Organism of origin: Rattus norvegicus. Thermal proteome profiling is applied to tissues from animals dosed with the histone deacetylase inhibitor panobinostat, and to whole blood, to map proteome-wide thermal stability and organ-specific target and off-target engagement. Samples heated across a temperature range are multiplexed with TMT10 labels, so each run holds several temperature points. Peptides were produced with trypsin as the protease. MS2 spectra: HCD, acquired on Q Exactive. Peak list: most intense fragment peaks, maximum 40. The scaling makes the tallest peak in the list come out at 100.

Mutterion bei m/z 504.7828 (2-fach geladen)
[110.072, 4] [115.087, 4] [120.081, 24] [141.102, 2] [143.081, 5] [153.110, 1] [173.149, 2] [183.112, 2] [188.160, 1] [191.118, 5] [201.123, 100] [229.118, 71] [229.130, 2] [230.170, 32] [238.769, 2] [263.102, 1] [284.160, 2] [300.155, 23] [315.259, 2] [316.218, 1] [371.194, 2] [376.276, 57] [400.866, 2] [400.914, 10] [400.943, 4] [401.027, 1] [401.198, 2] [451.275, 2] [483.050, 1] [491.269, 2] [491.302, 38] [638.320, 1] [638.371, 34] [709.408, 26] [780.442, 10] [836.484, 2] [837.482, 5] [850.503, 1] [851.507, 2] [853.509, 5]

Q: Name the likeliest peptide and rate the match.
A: DLAAFDK[+229.1629]
Reliability: confident
Other possibilities: none in contention

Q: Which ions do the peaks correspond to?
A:
ion	m/z
y(1)	376.276
y(2)	491.302
y(3)	638.371
y(4)	709.408
y(5)	780.442
b(2)	229.118
b(3)	300.155
b(4)	371.194
a(2)	201.123
AA-CO internal	115.087
AA internal	143.081
FD internal	263.102
immonium F	120.081
whole tag	230.170